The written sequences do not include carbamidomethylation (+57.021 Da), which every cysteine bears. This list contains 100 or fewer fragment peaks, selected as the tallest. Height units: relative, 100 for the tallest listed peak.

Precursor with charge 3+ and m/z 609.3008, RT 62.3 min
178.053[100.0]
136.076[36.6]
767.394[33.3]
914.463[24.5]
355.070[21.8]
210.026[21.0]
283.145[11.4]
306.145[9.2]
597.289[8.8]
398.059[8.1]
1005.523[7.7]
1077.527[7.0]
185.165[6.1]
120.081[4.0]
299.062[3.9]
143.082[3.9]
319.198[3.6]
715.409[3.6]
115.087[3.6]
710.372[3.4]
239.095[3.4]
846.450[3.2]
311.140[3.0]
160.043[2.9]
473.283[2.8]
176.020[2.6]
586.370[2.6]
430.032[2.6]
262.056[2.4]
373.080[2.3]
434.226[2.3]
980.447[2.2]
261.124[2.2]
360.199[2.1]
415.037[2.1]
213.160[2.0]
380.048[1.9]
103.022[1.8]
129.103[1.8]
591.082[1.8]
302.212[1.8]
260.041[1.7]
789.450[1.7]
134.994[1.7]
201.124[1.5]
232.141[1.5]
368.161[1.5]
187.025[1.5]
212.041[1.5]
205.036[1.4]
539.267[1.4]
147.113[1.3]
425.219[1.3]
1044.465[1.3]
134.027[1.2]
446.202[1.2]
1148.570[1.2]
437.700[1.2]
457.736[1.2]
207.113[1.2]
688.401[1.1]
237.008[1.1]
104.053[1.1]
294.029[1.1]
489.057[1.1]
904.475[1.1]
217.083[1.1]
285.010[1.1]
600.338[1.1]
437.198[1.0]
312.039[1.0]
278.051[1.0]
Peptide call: QRYDGSTTAMEILQGR
Confidence: good, 90%
Mods: none
Elemental formula: C75H124N24O27S
Precursor error: +0.9 ppm
Bond coverage: 6 of 15
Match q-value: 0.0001
Source protein: WW domain-containing oxidoreductase (WWOX, Q9NZC7)
Protein positions: 105-120
Peak assignments: 104.05 [Imm-M], 136.08 [Imm-Y], 232.14 [y2], 360.20 [y3], 446.20 [b8-H2O++], 473.28 [y4], 586.37 [y5], 715.41 [y6], 846.45 [y7], 980.45 [b9]

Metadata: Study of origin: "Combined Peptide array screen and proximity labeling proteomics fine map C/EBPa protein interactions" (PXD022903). The origin of the sample is Homo sapiens. The sample: strain: NB4; material: cells; extract: neutravidin pulldown of biotinylated proteins; method: BioID, label-free DDA, Q Exactive HF-X. Enzymatic digestion was performed using trypsin. Dissociation method: HCD.